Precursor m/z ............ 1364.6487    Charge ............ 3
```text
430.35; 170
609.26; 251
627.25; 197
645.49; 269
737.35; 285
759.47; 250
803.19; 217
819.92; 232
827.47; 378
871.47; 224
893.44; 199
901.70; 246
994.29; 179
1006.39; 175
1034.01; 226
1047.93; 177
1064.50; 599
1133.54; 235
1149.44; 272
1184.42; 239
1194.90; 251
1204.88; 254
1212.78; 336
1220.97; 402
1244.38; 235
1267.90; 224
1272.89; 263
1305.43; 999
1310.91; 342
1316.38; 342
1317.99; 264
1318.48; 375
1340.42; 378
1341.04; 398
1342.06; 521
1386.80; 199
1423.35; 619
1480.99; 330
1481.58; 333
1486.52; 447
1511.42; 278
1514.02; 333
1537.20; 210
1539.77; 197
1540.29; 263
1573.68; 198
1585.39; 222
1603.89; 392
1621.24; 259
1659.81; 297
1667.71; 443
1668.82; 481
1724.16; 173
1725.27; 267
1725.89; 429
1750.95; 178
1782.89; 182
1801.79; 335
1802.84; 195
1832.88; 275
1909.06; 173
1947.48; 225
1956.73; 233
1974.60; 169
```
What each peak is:
- 759.47: y6+
- 1064.50: y17++
- 1310.91: y21++
- 645.49: b6+
- 1573.68: b14+
- 1047.93: b18++
- 1423.35: b24++
- 1480.99: b25++
- 1725.27: b29++
- 1782.89: y14-H2O+
- 1537.20: b26-H2O++
- 627.25: b6-H2O+ or y5-NH3+
- 1667.71: y27++ or b28++
Candidates, best first:
1) (+42.01)-SEGITDIEESQIQTNYDKVVYKFDDMELDENLLR (very low)
Measured neutral mass: 4090.924 Da

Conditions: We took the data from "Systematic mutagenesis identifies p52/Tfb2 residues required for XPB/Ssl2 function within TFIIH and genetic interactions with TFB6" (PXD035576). The biological material was derived from Saccharomyces cerevisiae. Conditions of this sample: material: Rad3-protein A immunoprecipitate (TFIIH) from whole-cell extract; medium: CSM minus leucine; extract: IgG pull-down, TEV elution, trypsin digest. Digested with trypsin. Instrument of acquisition: Orbitrap Eclipse. Low-resolution MS/MS; allow 0.5 m/z on fragment masses.